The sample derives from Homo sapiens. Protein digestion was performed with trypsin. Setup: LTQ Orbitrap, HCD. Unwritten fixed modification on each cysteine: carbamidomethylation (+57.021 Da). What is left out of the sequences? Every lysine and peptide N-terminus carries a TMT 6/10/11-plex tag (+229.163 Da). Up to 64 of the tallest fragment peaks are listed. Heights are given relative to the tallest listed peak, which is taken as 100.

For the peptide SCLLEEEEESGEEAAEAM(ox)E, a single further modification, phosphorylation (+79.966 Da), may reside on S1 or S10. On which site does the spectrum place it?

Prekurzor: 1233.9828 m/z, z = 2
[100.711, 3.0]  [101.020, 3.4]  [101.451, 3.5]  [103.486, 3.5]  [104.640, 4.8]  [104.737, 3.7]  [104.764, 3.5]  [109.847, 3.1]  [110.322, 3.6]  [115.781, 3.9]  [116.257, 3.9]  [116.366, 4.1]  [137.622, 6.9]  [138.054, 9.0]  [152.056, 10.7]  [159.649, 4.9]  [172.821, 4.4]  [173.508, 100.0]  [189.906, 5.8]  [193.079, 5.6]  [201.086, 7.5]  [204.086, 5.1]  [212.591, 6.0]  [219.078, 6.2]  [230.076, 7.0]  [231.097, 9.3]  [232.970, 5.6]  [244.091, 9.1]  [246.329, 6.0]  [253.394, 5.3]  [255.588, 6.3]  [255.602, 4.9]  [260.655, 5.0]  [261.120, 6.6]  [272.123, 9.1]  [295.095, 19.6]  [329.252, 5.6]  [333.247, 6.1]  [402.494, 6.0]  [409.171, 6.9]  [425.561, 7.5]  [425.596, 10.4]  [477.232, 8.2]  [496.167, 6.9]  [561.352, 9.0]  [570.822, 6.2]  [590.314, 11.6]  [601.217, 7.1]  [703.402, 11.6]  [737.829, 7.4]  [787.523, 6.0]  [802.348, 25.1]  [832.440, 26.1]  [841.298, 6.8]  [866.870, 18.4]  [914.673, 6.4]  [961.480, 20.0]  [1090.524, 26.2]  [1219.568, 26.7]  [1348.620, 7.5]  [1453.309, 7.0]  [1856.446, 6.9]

The signal assigned to b5 at 832.440, b7 at 1090.524 and b8 at 1219.568 is compatible with S10 and not with S1. SCLLEEEEES(ph)GEEAAEAM(ox)E, modified at S10.

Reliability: 99%
Identified fragments: 231.097: y2-CH4SO | 272.123: internal-EAA | 295.095: y2 | 477.232: b2 | 590.314: b3 | 703.402: b4 | 832.440: b5 | 961.480: b6 | 1090.524: b7 | 1219.568: b8 | 1348.620: b9